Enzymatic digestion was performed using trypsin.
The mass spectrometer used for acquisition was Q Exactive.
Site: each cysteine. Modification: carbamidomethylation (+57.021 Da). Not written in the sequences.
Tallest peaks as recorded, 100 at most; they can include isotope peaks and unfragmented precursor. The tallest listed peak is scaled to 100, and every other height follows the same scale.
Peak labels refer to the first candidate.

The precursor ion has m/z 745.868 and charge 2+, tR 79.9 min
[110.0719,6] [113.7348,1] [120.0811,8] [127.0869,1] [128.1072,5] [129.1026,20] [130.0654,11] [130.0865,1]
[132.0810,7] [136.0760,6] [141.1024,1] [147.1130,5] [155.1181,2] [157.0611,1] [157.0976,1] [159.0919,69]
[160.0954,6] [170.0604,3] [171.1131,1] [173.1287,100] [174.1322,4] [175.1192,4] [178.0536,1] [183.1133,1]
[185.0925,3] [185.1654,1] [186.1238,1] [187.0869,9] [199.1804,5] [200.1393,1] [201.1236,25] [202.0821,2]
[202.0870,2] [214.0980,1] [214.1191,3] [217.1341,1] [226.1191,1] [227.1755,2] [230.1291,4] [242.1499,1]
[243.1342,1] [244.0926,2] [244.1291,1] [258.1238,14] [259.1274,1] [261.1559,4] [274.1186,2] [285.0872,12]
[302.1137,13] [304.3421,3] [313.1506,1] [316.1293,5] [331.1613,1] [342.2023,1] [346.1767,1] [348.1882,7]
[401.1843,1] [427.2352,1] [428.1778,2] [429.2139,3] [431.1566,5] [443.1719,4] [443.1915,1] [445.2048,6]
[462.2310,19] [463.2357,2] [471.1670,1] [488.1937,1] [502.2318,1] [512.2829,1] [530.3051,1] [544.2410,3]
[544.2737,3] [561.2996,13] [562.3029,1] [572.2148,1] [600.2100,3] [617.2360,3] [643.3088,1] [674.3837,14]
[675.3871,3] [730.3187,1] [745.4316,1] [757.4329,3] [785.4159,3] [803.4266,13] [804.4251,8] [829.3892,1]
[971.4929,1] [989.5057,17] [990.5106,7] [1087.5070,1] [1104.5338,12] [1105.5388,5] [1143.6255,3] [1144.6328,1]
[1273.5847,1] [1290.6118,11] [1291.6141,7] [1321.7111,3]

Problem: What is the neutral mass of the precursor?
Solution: 1489.721 Da, obtained as 2 × (m/z − 1.00728).

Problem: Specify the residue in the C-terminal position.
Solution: Lysine, symbol K.

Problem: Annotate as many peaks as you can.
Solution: 173.1287 a2 | 159.0919 imm(W) | 201.1236 b2 | 129.1026 y1-18 | 462.2310 y4 | 989.5057 y8 | 674.3837 y6 | 561.2996 y5 | 302.1137 internal WD | 803.4266 y7 | 1104.5338 y9 | 1290.6118 y10 | 804.4251 y7 M+1 | 348.1882 y3 | 1291.6141 y10 M+1 | 990.5106 y8 M+1 | 160.0954 imm(W) M+1 | 445.2048 y4-17 | 147.1130 y1 | 431.1566 internal DWE | 316.1293 internal WE | 1105.5388 y9 M+1 | 261.1559 y2 | 174.1322 a2 M+1 | 617.2360 internal WDWE | 429.2139 internal WEL | 544.2410 internal DWEL | 675.3871 y6 M+1 | 214.1191 internal VN | 785.4159 y7-18 | 544.2737 y5-17 | 202.0821 internal NS | 274.1186 internal WD-28 | 463.2357 y4 M+1 | 130.0865 y1-17 | 1273.5847 y10-17 | 562.3029 y5 M+1 | 1087.5070 y9-17 | 186.1238 internal VN-28 | 244.1291 y2-17 | 342.2023 internal ELV | 183.1133 b2-18 | 331.1613 y3-17 | 488.1937 internal WDW | 971.4929 y8-18 | 243.1342 internal EL | 401.1843 internal VWD | 502.2318 b4

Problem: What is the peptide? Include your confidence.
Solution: TVWDWELVNSNK (prob. 99%)

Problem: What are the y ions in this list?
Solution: y1, y2, y3, y4, y5, y6, y7, y8, y9 and y10.